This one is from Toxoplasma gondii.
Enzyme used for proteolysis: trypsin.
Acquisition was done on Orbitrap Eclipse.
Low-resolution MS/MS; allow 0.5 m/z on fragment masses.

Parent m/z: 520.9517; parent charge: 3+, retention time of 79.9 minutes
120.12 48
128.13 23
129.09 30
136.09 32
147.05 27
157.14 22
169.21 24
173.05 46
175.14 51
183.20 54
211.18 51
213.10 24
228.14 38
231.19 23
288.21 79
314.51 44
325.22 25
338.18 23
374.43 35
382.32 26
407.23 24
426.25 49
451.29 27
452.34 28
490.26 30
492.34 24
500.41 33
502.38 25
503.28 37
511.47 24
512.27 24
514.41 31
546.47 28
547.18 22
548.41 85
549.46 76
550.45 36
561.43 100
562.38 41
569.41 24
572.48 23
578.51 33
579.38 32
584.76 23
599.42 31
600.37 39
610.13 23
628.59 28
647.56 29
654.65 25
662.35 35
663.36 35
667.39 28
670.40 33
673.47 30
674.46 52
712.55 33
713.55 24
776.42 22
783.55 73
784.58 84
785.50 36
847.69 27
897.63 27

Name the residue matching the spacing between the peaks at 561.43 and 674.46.
The observed gap, 113.03, agrees with the residue mass of leucine or isoleucine (L/I), 113.08.

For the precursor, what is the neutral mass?
A neutral mass of 1559.833 Da follows from (m/z − 1.00728) × 3.

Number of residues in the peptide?
15 residues.

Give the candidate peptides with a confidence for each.
VQFPGVATSIASDLR, probability 99%

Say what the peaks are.
120.12 Imm-F
157.14 y1-18
175.14 y1
228.14 b2
288.21 y2
490.26 y4
561.43 y5
562.38 y5 isotope
667.39 y13(2+)
674.46 y6